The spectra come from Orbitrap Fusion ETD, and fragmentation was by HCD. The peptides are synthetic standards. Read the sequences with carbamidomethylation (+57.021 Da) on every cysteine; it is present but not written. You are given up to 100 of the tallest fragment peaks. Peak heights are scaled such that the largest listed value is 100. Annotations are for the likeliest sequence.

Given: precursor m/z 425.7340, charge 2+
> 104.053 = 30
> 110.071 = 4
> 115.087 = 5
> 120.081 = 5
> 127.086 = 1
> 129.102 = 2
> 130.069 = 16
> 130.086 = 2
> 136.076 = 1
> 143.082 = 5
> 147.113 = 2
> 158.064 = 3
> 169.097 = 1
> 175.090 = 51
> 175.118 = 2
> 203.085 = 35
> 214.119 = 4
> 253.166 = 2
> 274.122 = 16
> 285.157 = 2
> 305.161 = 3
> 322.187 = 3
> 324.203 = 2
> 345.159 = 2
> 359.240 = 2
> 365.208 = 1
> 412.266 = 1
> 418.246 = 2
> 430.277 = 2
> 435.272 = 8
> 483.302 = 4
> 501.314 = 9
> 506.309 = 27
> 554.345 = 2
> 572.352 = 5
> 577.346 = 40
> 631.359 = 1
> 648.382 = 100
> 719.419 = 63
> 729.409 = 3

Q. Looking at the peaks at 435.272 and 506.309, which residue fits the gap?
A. The observed gap, 71.037, agrees with the residue mass of alanine (A), 71.037.

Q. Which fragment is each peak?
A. 648.382 y6 | 719.419 y7 | 175.090 a2 | 577.346 y5 | 203.085 b2 | 104.053 immonium M | 506.309 y4 | 274.122 b3 | 435.272 y3 | 120.081 immonium F | 143.082 internal AA | 115.087 internal AA-CO | 214.119 internal AAA | 305.161 y2-NH3 | 322.187 y2 | 418.246 y3-NH3 | 345.159 b4 | 285.157 internal AAAA | 631.359 y6-NH3 | 412.266 internal AALR

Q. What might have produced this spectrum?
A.
* MAAAALRF, 0.99

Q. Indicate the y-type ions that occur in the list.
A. y2, y3, y4, y5, y6 and y7.

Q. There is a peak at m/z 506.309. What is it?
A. Ion y4 is the peak at m/z 506.309: the last 4 residues (ALRF), charge 1+.

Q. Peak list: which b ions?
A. b2, b3 and b4.